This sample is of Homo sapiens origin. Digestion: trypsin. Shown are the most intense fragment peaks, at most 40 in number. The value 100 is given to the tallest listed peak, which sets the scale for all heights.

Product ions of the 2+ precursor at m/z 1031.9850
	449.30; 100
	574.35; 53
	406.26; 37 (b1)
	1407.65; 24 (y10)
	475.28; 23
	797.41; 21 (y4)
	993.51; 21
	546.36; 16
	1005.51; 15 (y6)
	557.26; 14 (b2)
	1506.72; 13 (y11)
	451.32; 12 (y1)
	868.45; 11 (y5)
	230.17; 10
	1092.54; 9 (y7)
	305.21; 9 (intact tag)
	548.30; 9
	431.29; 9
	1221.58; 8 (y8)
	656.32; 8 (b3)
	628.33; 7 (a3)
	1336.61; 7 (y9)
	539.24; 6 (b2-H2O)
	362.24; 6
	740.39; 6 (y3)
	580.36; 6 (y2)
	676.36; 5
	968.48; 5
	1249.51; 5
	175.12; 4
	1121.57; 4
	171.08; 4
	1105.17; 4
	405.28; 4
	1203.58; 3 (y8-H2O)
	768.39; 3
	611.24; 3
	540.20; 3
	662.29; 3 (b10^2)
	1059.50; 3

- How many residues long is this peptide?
  13 residues.

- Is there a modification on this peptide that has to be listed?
  Yes. Modification(s): a TMTpro tag on the N-terminus, trioxidation on C2, carbamidomethylation on C11 and a TMTpro tag on K13.

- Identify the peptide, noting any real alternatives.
  [TMTpro]-TC[Trioxidation]VADESHAGC[Carbamidomethyl]EK[TMTpro]
Confidence: good, 90%
Other contenders: none

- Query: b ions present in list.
  b1, b2, b3 and b10.

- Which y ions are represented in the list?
  y1, y2, y3, y4, y5, y6, y7, y8, y9, y10 and y11.